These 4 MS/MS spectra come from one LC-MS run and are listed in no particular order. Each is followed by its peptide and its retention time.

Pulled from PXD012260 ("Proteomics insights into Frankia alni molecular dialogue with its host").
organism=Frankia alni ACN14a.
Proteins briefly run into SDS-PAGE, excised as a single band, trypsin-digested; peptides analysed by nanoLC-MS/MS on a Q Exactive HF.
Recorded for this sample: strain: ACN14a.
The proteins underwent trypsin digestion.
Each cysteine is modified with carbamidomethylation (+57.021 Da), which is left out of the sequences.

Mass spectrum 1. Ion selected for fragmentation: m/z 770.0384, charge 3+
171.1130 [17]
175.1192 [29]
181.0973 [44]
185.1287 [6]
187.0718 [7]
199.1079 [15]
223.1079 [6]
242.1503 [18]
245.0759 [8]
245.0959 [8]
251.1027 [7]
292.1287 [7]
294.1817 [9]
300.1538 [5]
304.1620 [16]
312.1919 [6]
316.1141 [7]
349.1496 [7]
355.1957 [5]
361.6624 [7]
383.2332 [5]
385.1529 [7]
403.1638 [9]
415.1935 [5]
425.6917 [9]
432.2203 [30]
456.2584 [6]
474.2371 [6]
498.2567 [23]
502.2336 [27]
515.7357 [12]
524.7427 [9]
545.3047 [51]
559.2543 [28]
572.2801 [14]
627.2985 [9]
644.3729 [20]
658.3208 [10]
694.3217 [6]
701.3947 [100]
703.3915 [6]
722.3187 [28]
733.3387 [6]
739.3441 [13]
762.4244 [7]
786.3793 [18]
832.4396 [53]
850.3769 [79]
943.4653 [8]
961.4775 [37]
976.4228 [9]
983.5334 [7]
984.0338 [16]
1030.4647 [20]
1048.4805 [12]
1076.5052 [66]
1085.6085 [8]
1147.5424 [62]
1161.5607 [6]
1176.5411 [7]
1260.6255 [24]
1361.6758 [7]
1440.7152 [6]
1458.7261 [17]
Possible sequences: {"M(ox)PSAVGYQPTLADEMGVLQER": "99%"}
Matched peaks:
m/z 175.1192: y1
m/z 304.1620: y2
m/z 432.2203: y3
m/z 545.3047: y4
m/z 644.3729: y5
m/z 701.3947: y6
m/z 832.4396: y7
m/z 961.4775: y8
m/z 1076.5052: y9
m/z 1147.5424: y10
m/z 1260.6255: y11
m/z 1361.6758: y12
m/z 1458.7261: y13
m/z 245.0959: b2
m/z 403.1638: b4
m/z 502.2336: b5
m/z 559.2543: b6
m/z 722.3187: b7
m/z 850.3769: b8
m/z 1048.4805: b10
m/z 1161.5607: b11
m/z 415.1935: y3-NH3
m/z 943.4653: y8-H2O
m/z 1440.7152: y13-H2O
m/z 181.0973: b2-CH4SO
m/z 385.1529: b4-H2O
m/z 658.3208: b7-CH4SO
m/z 786.3793: b8-CH4SO
m/z 1030.4647: b10-H2O
m/z 474.2371: a5
m/z 694.3217: a7
m/z 171.1130: internal-AV
m/z 185.1287: internal-LA
m/z 187.0718: internal-AD
m/z 199.1079: internal-PT
m/z 242.1503: internal-LQ
m/z 245.0759: internal-DE
m/z 292.1287: internal-YQ
m/z 294.1817: internal-PTL-H2O
m/z 300.1538: internal-LAD
m/z 312.1919: internal-PTL
m/z 316.1141: internal-ADE
m/z 349.1496: internal-GYQ
m/z 355.1957: internal-PSAV
m/z 498.2567: internal-PTLAD
m/z 627.2985: internal-PTLADE
Recorded at 54.0 min

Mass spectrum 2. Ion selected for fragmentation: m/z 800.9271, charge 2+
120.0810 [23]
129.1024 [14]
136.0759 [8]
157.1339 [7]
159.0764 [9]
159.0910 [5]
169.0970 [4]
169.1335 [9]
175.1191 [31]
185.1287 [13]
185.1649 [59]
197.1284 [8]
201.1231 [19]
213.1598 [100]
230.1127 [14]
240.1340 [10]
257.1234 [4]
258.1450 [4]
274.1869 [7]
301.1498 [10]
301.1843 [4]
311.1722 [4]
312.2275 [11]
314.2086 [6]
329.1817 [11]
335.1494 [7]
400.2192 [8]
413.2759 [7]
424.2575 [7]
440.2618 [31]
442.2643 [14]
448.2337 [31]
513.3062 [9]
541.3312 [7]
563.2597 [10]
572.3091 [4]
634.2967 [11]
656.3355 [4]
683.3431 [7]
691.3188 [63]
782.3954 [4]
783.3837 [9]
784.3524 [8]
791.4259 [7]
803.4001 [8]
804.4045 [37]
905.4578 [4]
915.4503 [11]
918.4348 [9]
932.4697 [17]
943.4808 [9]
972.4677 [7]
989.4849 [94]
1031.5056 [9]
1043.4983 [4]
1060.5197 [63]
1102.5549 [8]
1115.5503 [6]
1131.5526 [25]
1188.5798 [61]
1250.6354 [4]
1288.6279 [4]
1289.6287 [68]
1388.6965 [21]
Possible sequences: {"VLVTGAAGQLGADLCR": "99%"}
Matched peaks:
m/z 175.1191: y1
m/z 335.1494: y2
m/z 448.2337: y3
m/z 563.2597: y4
m/z 634.2967: y5
m/z 691.3188: y6
m/z 804.4045: y7
m/z 932.4697: y8
m/z 989.4849: y9
m/z 1060.5197: y10
m/z 1131.5526: y11
m/z 1188.5798: y12
m/z 1289.6287: y13
m/z 1388.6965: y14
m/z 213.1598: b2
m/z 312.2275: b3
m/z 413.2759: b4
m/z 541.3312: b6
m/z 1043.4983: y10-NH3
m/z 185.1649: a2
m/z 159.0764: internal-TG
m/z 201.1231: internal-VT
m/z 230.1127: internal-TGA
m/z 240.1340: internal-VTG-H2O
m/z 257.1234: internal-AGQ
m/z 258.1450: internal-VTG
m/z 301.1498: internal-TGAA
m/z 314.2086: internal-LVT
m/z 329.1817: internal-VTGA
Recorded at 47.8 min

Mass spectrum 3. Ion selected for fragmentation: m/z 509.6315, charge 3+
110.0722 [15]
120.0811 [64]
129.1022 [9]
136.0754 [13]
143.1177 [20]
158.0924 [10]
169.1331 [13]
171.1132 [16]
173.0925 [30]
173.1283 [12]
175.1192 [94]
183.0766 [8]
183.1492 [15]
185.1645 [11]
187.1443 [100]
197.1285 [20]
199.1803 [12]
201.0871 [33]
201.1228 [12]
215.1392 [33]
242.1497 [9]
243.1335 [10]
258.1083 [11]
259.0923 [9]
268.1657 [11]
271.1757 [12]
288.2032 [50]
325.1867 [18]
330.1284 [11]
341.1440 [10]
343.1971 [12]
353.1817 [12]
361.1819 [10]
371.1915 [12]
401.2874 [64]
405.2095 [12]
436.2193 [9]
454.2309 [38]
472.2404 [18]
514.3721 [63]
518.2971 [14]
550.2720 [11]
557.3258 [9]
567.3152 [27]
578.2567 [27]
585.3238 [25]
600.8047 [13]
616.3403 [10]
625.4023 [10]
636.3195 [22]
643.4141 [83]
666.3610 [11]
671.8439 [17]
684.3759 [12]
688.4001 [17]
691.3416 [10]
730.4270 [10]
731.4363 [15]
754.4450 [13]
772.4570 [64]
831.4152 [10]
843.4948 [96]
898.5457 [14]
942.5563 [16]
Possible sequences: {"TIEAGLVAEELLLR": "99%"}
Matched peaks:
m/z 175.1192: y1
m/z 288.2032: y2
m/z 401.2874: y3
m/z 514.3721: y4
m/z 643.4141: y5
m/z 772.4570: y6
m/z 843.4948: y7
m/z 942.5563: y8
m/z 215.1392: b2
m/z 472.2404: b5
m/z 585.3238: b6
m/z 158.0924: y1-NH3
m/z 271.1757: y2-NH3
m/z 625.4023: y5-H2O
m/z 754.4450: y6-H2O
m/z 197.1285: b2-H2O
m/z 454.2309: b5-H2O
m/z 567.3152: b6-H2O
m/z 187.1443: a2
m/z 557.3258: a6
m/z 143.1177: internal-GL-CO
m/z 171.1132: internal-GL
m/z 173.0925: internal-EA-CO
m/z 183.0766: internal-EA-H2O
m/z 201.0871: internal-EA
m/z 242.1497: internal-AGL
m/z 243.1335: internal-IE
m/z 258.1083: internal-EAG
m/z 259.0923: internal-EE
m/z 330.1284: internal-AEE
m/z 371.1915: internal-IEAG
Recorded at 58.7 min

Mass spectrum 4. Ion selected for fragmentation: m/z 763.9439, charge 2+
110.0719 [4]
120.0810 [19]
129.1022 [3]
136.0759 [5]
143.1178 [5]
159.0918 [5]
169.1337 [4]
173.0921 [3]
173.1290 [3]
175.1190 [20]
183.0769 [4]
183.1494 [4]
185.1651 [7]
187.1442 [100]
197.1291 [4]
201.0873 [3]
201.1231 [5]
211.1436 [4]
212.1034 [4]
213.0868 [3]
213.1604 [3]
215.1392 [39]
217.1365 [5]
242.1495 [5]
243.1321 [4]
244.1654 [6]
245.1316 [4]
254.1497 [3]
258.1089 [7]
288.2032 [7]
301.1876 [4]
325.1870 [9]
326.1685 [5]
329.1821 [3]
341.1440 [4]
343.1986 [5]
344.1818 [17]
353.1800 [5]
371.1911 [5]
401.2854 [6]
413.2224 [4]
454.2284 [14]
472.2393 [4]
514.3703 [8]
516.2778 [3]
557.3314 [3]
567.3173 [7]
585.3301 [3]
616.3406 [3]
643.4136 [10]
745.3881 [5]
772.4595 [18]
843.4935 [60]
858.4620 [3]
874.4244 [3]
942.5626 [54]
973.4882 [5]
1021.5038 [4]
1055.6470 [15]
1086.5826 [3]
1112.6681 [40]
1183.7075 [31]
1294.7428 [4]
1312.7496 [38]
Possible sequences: {"TIEAGLVAEELLLR": "99%"}
Matched peaks:
m/z 175.1190: y1
m/z 288.2032: y2
m/z 401.2854: y3
m/z 514.3703: y4
m/z 643.4136: y5
m/z 772.4595: y6
m/z 843.4935: y7
m/z 942.5626: y8
m/z 1055.6470: y9
m/z 1112.6681: y10
m/z 1183.7075: y11
m/z 1312.7496: y12
m/z 215.1392: b2
m/z 344.1818: b3
m/z 472.2393: b5
m/z 585.3301: b6
m/z 1294.7428: y12-H2O
m/z 197.1291: b2-H2O
m/z 326.1685: b3-H2O
m/z 454.2284: b5-H2O
m/z 567.3173: b6-H2O
m/z 187.1442: a2
m/z 557.3314: a6
m/z 173.0921: internal-EA-CO
m/z 183.0769: internal-EA-H2O
m/z 185.1651: internal-LV-CO
m/z 201.0873: internal-EA
m/z 213.1604: internal-LV
m/z 242.1495: internal-AGL
m/z 243.1321: internal-IE
m/z 258.1089: internal-EAG
m/z 371.1911: internal-IEAG
Recorded at 58.7 min